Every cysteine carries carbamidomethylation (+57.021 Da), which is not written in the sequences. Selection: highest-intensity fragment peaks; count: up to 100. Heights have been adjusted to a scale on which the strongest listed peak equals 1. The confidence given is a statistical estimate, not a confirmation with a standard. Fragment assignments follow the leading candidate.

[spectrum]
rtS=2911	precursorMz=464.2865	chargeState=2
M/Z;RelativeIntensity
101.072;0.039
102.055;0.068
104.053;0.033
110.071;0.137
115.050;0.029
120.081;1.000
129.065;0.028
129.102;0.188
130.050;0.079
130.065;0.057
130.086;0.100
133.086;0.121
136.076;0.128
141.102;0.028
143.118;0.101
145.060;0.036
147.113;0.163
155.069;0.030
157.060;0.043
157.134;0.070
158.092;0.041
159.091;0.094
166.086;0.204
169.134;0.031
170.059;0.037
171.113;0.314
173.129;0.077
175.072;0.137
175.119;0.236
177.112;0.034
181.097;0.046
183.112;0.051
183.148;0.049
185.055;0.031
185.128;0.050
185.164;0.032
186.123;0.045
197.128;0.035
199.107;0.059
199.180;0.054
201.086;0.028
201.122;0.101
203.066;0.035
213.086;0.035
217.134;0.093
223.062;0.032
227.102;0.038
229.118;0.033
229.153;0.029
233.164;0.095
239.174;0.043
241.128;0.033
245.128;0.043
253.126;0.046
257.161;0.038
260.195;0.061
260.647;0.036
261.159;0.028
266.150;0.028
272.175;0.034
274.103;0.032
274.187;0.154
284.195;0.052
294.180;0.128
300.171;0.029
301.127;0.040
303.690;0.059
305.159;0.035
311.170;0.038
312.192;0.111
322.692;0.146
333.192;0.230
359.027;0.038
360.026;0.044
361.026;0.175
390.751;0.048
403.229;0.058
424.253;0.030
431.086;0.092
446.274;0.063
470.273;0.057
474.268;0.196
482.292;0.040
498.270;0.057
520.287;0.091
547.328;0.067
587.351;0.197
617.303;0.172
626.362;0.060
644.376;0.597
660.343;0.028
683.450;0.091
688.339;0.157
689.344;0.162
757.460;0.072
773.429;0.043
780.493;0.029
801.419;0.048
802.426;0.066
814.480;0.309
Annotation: y1 +K at 147.113, y2 +W at 333.192, y3 +L at 446.274, y4 +T at 547.328, y5 +P at 644.376, y5²⁺ at 322.692, y6 +L at 757.460, y7 +G at 814.480, b2 +IG at 171.113, b3 +L at 284.195, b5 +PT at 482.292, y1-H2O at 129.102, y1-NH3 at 130.086, y5-H2O at 626.362, a2 at 143.118, int(LPT-H2O) at 294.180, int(LPT) at 312.192, int(PTLW) at 498.270, W immonium at 159.091
Hits:
1. IGLPTLWK - high, 99%
Modified residues: none | Formula: C46H74N10O10 | Calculated mass: 926.5589 Da | Error: -0.5 ppm | Intensity explained: 31% | Bond coverage: 7 of 7 | Observed mass: 926.558 Da

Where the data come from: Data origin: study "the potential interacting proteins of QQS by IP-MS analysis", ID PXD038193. Taxonomy: Arabidopsis thaliana. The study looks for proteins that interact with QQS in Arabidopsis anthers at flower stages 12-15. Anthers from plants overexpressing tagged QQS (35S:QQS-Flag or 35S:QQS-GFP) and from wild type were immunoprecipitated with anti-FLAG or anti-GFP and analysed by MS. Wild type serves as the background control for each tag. Recorded for this sample: material: anthers; time: flower stage 12-15; genotype: QQS overexpression (35S:QQS-Flag); extract: anti-FLAG immunoprecipitation. Digested with trypsin. These are HCD spectra acquired on LTQ.